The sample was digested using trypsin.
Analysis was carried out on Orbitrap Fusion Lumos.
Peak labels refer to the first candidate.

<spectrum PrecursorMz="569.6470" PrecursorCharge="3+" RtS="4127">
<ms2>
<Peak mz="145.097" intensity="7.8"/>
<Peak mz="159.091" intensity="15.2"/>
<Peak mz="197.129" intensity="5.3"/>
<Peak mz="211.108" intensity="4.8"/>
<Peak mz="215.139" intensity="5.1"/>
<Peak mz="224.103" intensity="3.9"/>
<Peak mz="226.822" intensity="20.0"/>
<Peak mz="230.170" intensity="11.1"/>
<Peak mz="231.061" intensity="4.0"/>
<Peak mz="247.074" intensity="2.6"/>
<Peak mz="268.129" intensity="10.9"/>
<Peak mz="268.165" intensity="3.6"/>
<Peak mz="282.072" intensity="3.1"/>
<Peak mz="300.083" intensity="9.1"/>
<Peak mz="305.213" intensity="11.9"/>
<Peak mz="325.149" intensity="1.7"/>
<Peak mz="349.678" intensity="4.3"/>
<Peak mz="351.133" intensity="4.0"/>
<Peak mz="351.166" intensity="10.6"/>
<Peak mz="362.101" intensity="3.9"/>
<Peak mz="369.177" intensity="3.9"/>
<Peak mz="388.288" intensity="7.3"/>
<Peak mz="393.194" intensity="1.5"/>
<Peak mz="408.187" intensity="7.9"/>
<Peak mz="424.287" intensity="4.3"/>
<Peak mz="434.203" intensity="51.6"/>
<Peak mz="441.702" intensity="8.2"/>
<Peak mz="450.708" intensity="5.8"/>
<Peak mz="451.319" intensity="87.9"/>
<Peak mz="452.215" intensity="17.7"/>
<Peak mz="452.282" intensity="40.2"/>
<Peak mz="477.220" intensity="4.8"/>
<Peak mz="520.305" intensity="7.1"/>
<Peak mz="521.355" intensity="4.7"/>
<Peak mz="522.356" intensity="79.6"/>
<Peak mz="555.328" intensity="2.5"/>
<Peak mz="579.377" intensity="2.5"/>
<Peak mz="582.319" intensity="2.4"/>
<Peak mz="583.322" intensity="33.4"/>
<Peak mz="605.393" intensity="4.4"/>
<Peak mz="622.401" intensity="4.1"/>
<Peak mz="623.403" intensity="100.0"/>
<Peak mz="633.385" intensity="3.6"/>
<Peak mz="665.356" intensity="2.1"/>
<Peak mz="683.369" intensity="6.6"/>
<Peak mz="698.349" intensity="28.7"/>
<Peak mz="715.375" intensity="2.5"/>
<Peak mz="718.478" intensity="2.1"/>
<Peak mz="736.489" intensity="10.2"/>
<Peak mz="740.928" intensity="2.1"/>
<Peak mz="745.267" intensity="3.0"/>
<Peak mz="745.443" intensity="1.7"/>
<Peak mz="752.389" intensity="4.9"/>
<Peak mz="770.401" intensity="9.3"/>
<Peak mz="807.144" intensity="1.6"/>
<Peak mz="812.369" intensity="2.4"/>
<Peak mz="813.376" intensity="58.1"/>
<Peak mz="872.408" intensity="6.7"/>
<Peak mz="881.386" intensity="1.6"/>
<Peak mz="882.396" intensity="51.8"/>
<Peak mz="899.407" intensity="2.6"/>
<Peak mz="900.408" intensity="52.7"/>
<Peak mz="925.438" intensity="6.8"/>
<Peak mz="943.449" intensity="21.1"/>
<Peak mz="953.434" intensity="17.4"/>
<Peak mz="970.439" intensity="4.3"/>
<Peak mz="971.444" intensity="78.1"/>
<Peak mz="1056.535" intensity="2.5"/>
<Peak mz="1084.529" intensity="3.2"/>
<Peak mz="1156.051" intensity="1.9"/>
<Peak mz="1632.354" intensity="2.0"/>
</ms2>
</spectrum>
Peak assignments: 197.129 -> internal IT-H2O; 215.139 -> internal IT; 231.061 -> internal DD; 247.074 -> internal MD; 305.213 -> cleaved tag; 362.101 -> internal MDD; 424.287 -> a1; 451.319 -> y1; 452.282 -> b1; 522.356 -> y2; 555.328 -> a2; 583.322 -> b2; 605.393 -> y3-H2O; 623.403 -> y3; 698.349 -> b3; 718.478 -> y4-H2O; 736.489 -> y4; 813.376 -> b4; 872.408 -> a5; 882.396 -> b5-H2O; 900.408 -> b5; 943.449 -> a6; 953.434 -> b6-H2O; 971.444 -> b6; 1056.535 -> a7; 1084.529 -> b7
Potential peptides:
* [+304.2071]-FMDDSAITAK[+304.2071]	confident
Mods: a TMTpro tag on the N-terminus and a TMTpro tag on K10
Molecular formula: C63[13C]14H125N13[15N]4O23S
Calculated monoisotopic mass: 1705.9206 Da
Neutral mass: 1705.919 Da